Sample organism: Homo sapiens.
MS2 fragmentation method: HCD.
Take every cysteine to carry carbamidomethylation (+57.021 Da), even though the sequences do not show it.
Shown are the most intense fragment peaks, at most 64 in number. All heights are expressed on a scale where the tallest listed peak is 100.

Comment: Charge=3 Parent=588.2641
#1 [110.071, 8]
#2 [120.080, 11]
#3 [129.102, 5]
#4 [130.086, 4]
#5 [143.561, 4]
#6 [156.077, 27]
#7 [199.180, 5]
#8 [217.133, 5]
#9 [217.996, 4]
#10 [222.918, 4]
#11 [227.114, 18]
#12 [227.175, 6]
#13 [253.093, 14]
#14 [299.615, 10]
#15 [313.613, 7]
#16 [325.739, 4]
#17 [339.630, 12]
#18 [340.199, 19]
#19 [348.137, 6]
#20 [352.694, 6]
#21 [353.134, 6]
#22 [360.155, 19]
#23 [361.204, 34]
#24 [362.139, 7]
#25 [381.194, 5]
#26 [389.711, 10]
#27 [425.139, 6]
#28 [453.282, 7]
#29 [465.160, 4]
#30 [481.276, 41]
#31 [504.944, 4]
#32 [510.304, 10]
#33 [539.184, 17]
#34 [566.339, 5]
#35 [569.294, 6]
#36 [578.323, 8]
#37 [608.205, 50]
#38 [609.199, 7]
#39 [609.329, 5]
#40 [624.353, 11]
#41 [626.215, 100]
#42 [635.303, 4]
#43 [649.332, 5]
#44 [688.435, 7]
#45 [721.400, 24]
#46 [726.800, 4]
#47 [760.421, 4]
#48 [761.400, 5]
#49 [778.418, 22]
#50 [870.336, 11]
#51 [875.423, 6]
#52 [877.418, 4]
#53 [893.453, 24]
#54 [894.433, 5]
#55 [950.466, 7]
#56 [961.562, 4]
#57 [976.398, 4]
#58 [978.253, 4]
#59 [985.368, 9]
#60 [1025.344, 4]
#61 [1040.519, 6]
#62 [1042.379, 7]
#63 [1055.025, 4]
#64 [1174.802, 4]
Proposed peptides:
- DHGDNSPFDGPNGILAH (very strong)
Theoretical neutral mass: 1761.7707 Da
Precursor error: -0.1 ppm
Matched intensity: 73%
Bonds covered: 14 of 16
Taxon: Homo sapiens
Residues whose order the peaks leave open: D1-H2, G3-D4
Ions assigned:
m/z 156.077: y(1)
m/z 227.114: y(2)
m/z 340.199: y(3)
m/z 453.282: y(4)
m/z 510.304: y(5)
m/z 624.353: y(6)
m/z 721.400: y(7)
m/z 361.204: y(7)++
m/z 778.418: y(8)
m/z 389.711: y(8)++
m/z 893.453: y(9)
m/z 1040.519: y(10)
m/z 569.294: y(11)++
m/z 253.093: b(2)
m/z 425.139: b(4)
m/z 539.184: b(5)
m/z 626.215: b(6)
m/z 313.613: b(6)++
m/z 362.139: b(7)++
m/z 870.336: b(8)
m/z 985.368: b(9)
m/z 1042.379: b(10)
m/z 352.694: y(7)-NH3++
m/z 761.400: y(8)-NH3
m/z 875.423: y(9)-H2O
m/z 608.205: b(6)-H2O
m/z 609.199: b(6)-NH3
m/z 353.134: b(7)-H2O++
m/z 1025.344: b(10)-NH3
m/z 199.180: internal-IL-CO
m/z 227.175: internal-IL
m/z 360.155: internal-PFD
m/z 110.071: immonium H
m/z 120.080: immonium F